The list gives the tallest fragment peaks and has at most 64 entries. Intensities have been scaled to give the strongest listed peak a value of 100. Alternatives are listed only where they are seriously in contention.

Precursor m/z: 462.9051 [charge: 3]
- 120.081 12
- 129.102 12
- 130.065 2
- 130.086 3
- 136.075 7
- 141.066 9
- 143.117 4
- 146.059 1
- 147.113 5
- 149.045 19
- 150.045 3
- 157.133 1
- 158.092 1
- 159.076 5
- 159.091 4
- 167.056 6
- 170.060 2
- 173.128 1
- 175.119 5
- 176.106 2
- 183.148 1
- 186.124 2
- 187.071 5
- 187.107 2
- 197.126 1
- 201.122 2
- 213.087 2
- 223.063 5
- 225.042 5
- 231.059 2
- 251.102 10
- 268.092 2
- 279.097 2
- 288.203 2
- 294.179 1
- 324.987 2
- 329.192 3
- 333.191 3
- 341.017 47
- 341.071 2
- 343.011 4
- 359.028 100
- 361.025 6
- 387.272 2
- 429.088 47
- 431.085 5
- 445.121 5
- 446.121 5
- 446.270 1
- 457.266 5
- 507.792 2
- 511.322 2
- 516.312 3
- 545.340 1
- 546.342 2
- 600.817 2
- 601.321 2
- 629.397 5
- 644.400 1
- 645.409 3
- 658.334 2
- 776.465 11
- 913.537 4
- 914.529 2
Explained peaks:
| m/z | ion |
|---|---|
| 175.119 | y1 +R |
| 288.203 | y2 +I |
| 387.272 | y3 +V |
| 516.312 | y4 +E |
| 629.397 | y5 +L |
| 776.465 | y6 +F |
| 457.266 | y7++ +H |
| 507.792 | y8++ +T |
| 600.817 | y10++ +DA |
| 658.334 | y11++ +D |
| 187.071 | b2 +AD |
| 158.092 | y1-NH3 |
| 159.076 | a2 |
| 120.081 | immonium F |
| 601.321 | y10++ iso1 |
Ranked matches:
#1 ADDATHFLEVIR: secure
Mods: none
Precursor mass error: -0.3 ppm
Measured neutral mass: 1385.693 Da

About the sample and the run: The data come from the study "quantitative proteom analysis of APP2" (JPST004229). Biological source: Arabidopsis thaliana. The study examines how Rubisco large subunit (RbcL) in Arabidopsis is processed at its N-terminus by chloroplast aminopeptidases (MetAP1C, AMPP2) and the acetyltransferase GNAT7. It asks how disrupting this pathway affects Rubisco assembly, stimulation and stability. This dataset is a quantitative proteome analysis related to AMPP2. The protease here was trypsin. The instrument in this experiment was Orbitrap Exploris 480; ions were fragmented by HCD.